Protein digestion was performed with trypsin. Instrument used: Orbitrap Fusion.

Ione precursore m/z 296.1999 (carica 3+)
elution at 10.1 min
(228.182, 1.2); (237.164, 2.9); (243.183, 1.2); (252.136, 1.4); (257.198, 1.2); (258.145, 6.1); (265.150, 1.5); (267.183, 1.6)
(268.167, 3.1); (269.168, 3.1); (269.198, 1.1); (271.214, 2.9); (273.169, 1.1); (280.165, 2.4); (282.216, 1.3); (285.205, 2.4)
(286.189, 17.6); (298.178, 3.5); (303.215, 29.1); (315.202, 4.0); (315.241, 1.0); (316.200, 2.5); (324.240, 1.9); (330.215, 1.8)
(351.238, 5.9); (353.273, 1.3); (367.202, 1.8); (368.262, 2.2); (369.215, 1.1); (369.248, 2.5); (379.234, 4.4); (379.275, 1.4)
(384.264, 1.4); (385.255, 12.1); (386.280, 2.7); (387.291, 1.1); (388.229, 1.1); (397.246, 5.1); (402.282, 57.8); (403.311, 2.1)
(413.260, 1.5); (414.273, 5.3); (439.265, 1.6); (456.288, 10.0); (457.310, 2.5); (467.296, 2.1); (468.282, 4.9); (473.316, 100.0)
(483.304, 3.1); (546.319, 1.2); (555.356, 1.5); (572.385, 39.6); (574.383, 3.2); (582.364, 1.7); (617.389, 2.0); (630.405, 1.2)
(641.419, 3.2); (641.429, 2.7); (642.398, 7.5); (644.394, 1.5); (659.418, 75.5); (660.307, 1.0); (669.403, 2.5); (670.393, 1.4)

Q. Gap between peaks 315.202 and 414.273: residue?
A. The peaks are 99.071 apart, matching valine (V) with residue mass 99.068.

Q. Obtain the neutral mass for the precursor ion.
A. The m/z less the proton mass (1.00728), all multiplied by 3, is 885.578 Da.

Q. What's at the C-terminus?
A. The residue is arginine (R).

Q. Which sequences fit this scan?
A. KVSVAVKR
Certainty: near certain
Other contenders: n/a

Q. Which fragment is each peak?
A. y_2 303.215, y_3 402.282, y_4 473.316, y_4^2+ 237.164, y_5 572.385, y_6 659.418, y_6^2+ 330.215, b_3 315.202, b_4 414.273, y_2-H2O 285.205, y_2-NH3 286.189, y_3-NH3 385.255, y_4-NH3 456.288, y_5-NH3 555.356, y_6-H2O 641.419, y_6-NH3 642.398, b_3-NH3 298.178, b_4-NH3 397.246, b_5-H2O 467.296, b_5-NH3 468.282, SVA internal 258.145

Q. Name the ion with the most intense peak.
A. The peak at m/z 473.316 is assigned to y_4, which represents the last 4 residues (AVKR), charge 1+.

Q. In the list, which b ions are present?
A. b3 and b4.

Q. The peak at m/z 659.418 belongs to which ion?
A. The peak at m/z 659.418 belongs to y_6, i.e. the last 6 residues (SVAVKR), charge 1+.